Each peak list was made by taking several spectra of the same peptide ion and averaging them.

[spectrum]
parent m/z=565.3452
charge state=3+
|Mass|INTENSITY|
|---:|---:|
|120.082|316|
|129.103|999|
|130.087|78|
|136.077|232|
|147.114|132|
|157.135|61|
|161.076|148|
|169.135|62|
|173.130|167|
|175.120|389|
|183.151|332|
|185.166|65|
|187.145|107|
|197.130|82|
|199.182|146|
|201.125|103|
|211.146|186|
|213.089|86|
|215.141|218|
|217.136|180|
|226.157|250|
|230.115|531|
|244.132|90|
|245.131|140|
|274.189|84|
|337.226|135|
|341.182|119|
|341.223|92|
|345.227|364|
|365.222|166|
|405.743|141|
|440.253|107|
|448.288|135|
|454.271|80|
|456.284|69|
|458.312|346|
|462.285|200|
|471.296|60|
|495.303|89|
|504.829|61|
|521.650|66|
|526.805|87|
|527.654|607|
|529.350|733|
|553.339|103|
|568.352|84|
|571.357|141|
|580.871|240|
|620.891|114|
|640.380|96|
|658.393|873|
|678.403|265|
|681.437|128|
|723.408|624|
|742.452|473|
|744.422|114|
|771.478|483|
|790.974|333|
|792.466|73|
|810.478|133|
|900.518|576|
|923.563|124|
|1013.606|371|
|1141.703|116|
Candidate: LPKDVKLEIEAIAVR, uncertain; alternatively LPKDVKIEIEAIAVR, uncertain
I/L variants: identical fragment masses.
Annotated peaks under the best match: 175.12 is y1 | 274.19 is y2 | 345.23 is y3 | 458.31 is y4 | 529.35 is y5 | 658.39 is y6 | 771.48 is y7 | 900.52 is y8 | 1013.61 is y9 | 1141.70 is y10 | 571.36 is y10 2+ | 620.89 is y11 2+ | 678.40 is y12 2+ | 742.45 is y13 2+ | 495.30 is y13 3+ | 790.97 is y14 2+ | 527.65 is y14 3+ | 211.15 is b2 | 454.27 is b4 | 553.34 is b5 | 681.44 is b6 | 341.22 is b6 2+ | 923.56 is b8 | 462.29 is b8 2+ | 640.38 is y6-H2O | 183.15 is a2 | 226.16 is int PK | 244.13 is int KD | 341.18 is int PKD | 440.25 is int PKDV | 456.28 is int DVKL | 471.30 is int KDVK | 568.35 is int PKDVK

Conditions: The sample is from Escherichia coli. These are HCD spectra.